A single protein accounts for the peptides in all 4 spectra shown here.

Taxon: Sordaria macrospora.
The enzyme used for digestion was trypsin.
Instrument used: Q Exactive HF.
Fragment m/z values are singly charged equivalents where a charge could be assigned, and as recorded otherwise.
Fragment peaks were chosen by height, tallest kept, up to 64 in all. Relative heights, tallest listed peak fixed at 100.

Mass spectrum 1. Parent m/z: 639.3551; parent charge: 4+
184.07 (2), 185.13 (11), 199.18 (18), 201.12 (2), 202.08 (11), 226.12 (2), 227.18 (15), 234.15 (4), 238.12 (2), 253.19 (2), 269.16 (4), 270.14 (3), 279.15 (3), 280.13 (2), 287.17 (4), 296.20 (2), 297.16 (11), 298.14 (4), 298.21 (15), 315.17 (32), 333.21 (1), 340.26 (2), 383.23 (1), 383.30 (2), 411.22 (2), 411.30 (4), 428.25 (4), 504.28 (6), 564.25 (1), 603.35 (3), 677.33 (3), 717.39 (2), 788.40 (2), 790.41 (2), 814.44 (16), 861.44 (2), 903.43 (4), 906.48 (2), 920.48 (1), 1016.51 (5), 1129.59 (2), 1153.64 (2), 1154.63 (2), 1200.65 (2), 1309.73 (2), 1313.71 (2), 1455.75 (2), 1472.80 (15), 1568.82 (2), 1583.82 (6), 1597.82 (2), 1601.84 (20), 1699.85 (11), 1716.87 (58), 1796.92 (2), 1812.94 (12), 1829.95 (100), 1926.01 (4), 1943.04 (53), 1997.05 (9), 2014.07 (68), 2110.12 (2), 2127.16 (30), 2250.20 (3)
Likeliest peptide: NSLILAILDEYRPNKPNVGNVSK
P(correct): 99%
Close rivals: n/a
Ion assignments: 234.15 -> y2, 333.21 -> y3, 504.28 -> y5, 603.35 -> y6, 717.39 -> y7, 814.44 -> y8, 1153.64 -> y11, 1309.73 -> y12, 1472.80 -> y13, 1601.84 -> y14, 1716.87 -> y15, 1829.95 -> y16, 1943.04 -> y17, 2014.07 -> y18, 2127.16 -> y19, 202.08 -> b2, 315.17 -> b3, 428.25 -> b4, 1583.82 -> y14-H2O, 1699.85 -> y15-NH3, 1812.94 -> y16-NH3, 906.48 -> y16-H2O 2+, 1926.01 -> y17-NH3, 1997.05 -> y18-NH3, 2110.12 -> y19-NH3, 184.07 -> b2-H2O, 297.16 -> b3-H2O, 298.14 -> b3-NH3, 411.22 -> b4-NH3, 287.17 -> a3, 185.13 -> internal-LA, 199.18 -> internal-LI-CO, 201.12 -> internal-SL, 227.18 -> internal-LI, 298.21 -> internal-ILA, 340.26 -> internal-LIL, 411.30 -> internal-LILA, 564.25 -> internal-DEYR

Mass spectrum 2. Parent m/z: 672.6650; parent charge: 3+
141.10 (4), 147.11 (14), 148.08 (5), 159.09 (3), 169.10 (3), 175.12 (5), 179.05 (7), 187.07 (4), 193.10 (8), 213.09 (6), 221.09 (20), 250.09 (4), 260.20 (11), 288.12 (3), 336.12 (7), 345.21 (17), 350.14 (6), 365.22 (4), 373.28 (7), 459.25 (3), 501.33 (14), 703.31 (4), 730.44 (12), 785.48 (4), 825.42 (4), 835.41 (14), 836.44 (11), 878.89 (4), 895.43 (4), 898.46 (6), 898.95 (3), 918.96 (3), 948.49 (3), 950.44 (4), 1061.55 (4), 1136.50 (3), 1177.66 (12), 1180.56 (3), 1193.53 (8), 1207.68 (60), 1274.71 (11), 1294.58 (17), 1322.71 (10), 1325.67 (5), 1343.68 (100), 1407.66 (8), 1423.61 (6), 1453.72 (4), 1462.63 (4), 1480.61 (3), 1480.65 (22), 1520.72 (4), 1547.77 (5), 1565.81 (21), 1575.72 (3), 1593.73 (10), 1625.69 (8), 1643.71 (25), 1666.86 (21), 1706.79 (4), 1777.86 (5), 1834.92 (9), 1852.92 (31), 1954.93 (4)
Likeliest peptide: YGETGWDHREPSLDIIK
P(correct): 99%
Close rivals: n/a
Ion assignments: 147.11 -> y1, 260.20 -> y2, 373.28 -> y3, 785.48 -> y7, 1207.68 -> y10, 1322.71 -> y11, 1565.81 -> y13, 1666.86 -> y14, 898.46 -> y15 2+, 1852.92 -> y16, 221.09 -> b2, 350.14 -> b3, 1643.71 -> b14, 825.42 -> y14-NH3 2+, 1834.92 -> y16-H2O, 1625.69 -> b14-H2O, 193.10 -> a2, 187.07 -> internal-GE, 288.12 -> internal-GET, 159.09 -> imm. W

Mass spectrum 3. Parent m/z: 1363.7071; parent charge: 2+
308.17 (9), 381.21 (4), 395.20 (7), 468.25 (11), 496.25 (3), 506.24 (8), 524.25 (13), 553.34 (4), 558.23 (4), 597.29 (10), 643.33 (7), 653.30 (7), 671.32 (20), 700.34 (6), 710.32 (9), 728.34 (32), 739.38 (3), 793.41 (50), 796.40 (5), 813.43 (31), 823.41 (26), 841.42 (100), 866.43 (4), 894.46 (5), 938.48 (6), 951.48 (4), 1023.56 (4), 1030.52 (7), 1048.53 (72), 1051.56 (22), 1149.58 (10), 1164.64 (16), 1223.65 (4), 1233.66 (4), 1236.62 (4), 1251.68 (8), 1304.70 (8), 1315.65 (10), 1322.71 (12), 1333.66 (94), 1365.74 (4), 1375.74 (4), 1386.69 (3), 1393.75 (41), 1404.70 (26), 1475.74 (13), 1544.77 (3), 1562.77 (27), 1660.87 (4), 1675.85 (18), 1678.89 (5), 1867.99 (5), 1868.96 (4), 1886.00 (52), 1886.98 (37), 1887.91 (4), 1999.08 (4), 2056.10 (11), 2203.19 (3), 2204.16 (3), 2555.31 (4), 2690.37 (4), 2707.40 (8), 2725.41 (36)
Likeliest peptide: LGHSEFGLPILSAAPSTPGTPVESSFK
P(correct): 99%
Close rivals: n/a
Ion assignments: 381.21 -> y3, 468.25 -> y4, 597.29 -> y5, 793.41 -> y7, 894.46 -> y8, 951.48 -> y9, 1048.53 -> y10, 1149.58 -> y11, 1236.62 -> y12, 1333.66 -> y13, 1404.70 -> y14, 1475.74 -> y15, 1562.77 -> y16, 1675.85 -> y17, 1886.00 -> y19, 1999.08 -> y20, 2056.10 -> y21, 308.17 -> b3, 395.20 -> b4, 524.25 -> b5, 671.32 -> b6, 728.34 -> b7, 841.42 -> b8, 938.48 -> b9, 1051.56 -> b10, 1164.64 -> b11, 1251.68 -> b12, 1322.71 -> b13, 1393.75 -> b14, 1678.89 -> b17, 1030.52 -> y10-H2O, 1315.65 -> y13-H2O, 1386.69 -> y14-H2O, 1544.77 -> y16-H2O, 1867.99 -> y19-H2O, 1868.96 -> y19-NH3, 506.24 -> b5-H2O, 653.30 -> b6-H2O, 710.32 -> b7-H2O, 823.41 -> b8-H2O, 1233.66 -> b12-H2O, 1304.70 -> b13-H2O, 1375.74 -> b14-H2O, 1660.87 -> b17-H2O, 496.25 -> a5, 700.34 -> a7, 813.43 -> a8, 1023.56 -> a10, 553.34 -> internal-PILSAA

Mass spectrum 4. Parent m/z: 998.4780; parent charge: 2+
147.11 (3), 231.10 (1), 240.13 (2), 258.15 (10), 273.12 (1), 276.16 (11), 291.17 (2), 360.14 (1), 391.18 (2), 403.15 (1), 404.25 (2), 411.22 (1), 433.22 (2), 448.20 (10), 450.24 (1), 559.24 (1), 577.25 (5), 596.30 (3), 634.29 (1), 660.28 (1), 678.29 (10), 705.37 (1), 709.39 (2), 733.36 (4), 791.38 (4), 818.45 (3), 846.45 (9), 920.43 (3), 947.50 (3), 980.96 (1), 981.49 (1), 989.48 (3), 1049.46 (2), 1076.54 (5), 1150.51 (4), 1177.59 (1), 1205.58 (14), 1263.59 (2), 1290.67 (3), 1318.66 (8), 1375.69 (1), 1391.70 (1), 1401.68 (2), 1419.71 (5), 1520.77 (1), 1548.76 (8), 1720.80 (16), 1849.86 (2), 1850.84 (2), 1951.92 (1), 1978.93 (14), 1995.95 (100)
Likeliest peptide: RFENSVITEEITEGDEK
P(correct): 99%
Close rivals: n/a
Ion assignments: 147.11 -> y1, 276.16 -> y2, 391.18 -> y3, 448.20 -> y4, 577.25 -> y5, 678.29 -> y6, 791.38 -> y7, 920.43 -> y8, 1049.46 -> y9, 1150.51 -> y10, 1263.59 -> y11, 433.22 -> b3, 634.29 -> b5, 733.36 -> b6, 846.45 -> b7, 947.50 -> b8, 1076.54 -> b9, 1205.58 -> b10, 1318.66 -> b11, 1419.71 -> b12, 1548.76 -> b13, 1720.80 -> b15, 258.15 -> y2-H2O, 559.24 -> y5-H2O, 660.28 -> y6-H2O, 705.37 -> a6, 818.45 -> a7, 1177.59 -> a10, 1290.67 -> a11, 1520.77 -> a13, 989.48 -> prec-H2O 2+, 1995.95 -> prec, 231.10 -> internal-TE, 360.14 -> internal-TEE, 403.15 -> internal-TEGD

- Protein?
  Biotin carboxylase (SMACR_09567, A0A8S8ZG96).